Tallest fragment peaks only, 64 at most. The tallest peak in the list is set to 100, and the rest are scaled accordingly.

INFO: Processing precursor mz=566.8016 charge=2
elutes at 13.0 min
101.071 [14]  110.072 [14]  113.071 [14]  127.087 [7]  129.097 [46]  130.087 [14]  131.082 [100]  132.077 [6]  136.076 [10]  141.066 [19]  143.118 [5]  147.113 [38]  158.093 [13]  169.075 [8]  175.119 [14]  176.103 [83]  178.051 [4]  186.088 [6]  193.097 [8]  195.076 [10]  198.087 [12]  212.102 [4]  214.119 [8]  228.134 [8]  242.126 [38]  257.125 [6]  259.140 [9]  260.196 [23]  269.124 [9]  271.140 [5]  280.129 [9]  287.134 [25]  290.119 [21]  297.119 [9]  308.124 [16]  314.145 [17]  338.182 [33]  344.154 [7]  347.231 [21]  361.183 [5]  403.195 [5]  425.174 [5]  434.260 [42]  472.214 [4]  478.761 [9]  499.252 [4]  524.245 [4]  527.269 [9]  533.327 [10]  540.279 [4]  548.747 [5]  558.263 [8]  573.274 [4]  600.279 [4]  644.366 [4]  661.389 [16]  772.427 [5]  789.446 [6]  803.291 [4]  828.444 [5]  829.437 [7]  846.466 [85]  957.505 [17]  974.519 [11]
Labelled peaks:
y_1: 147.113
y_2: 260.196
y_3: 347.231
y_4: 434.260
y_5: 533.327
y_6: 661.389
y_7: 789.446
y_8: 846.466
y_9: 974.519
b_2: 287.134
b_3: 344.154
b_4: 472.214
y_1-NH3: 130.087
y_6-NH3: 644.366
y_8-NH3: 829.437
y_9-NH3: 957.505
y_9-H2O(2+): 478.761
b_2-H2O: 269.124
a_1: 131.082
a_2: 259.140
QG-CO internal: 158.093
QG internal: 186.088
QV internal: 228.134
QQ internal: 257.125
QGQ internal: 314.145
Imm-Q: 101.071
Best candidate: [Carbamidomethyl]-TQGQQVSSLK
ID confidence: 0.90
Chemical formula: C46H81N15O18
Calculated monoisotopic mass: 1131.5884 Da
Share of listed intensity explained: 52%
Cleavages seen: 9 of 9
Protein: Enhancer of mRNA-decapping protein 3 (EDC3, Q96F86)
Protein positions: 388-397
Organism: Homo sapiens

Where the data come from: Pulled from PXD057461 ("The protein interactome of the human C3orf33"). Derived from Homo sapiens. The sample: strain: U2OS; material: cells; genotype: stable expression of 3xFlag-tagged C3orf33; treatment: anti-Flag affinity purification; medium: DMEM high glucose with 10% FBS; extract: anti-Flag bead eluate (3xFlag peptide competition). Proteins were subjected to digestion with trypsin. Measurements were performed with Q Exactive as the instrument.